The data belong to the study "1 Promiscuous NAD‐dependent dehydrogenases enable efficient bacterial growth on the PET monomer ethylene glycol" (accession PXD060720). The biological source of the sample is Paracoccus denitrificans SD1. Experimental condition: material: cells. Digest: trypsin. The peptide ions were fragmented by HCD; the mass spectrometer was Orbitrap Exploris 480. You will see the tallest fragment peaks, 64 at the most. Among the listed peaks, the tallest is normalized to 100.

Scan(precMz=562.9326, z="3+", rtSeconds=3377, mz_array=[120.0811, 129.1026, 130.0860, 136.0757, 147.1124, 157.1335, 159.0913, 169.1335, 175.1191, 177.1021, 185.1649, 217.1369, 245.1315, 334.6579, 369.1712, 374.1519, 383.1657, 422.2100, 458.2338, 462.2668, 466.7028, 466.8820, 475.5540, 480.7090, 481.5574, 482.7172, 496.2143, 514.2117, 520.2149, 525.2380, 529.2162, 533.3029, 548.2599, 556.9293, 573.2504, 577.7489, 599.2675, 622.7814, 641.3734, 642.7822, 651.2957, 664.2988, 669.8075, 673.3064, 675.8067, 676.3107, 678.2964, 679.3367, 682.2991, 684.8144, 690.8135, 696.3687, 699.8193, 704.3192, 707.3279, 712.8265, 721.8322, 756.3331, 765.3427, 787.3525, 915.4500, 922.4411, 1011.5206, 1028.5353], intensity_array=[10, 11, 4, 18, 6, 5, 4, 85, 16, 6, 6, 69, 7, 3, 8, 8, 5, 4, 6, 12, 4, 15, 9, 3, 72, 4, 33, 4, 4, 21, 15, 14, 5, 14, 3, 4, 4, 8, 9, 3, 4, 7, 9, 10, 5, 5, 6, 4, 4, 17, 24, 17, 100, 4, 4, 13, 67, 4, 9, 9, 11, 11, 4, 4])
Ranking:
1) LMPTVANPEYASLSR, carrying a calcium ion in place of two protons (+37.947 Da) at an undetermined site, 90%
Protein: Uracil-xanthine permease (Pden_3917, A1B8Y9)
Organism: Paracoccus denitrificans
Peak assignments:
136.08,immonium Y
175.12,y(1)
217.14,a(2)
245.13,b(2)
462.27,y(4)
480.71,y(8)++
481.56,y(13)+++
525.24,y(14)+++
529.22,y(9)-NH3++
533.30,y(5)
556.93,parent-H2O+++
573.25,y(10)++
622.78,y(11)++
664.30,y(12)-H2O++
673.31,y(12)++
679.34,y(6)-NH3
696.37,y(6)
712.83,y(13)-H2O++
721.83,y(13)++
787.35,y(14)++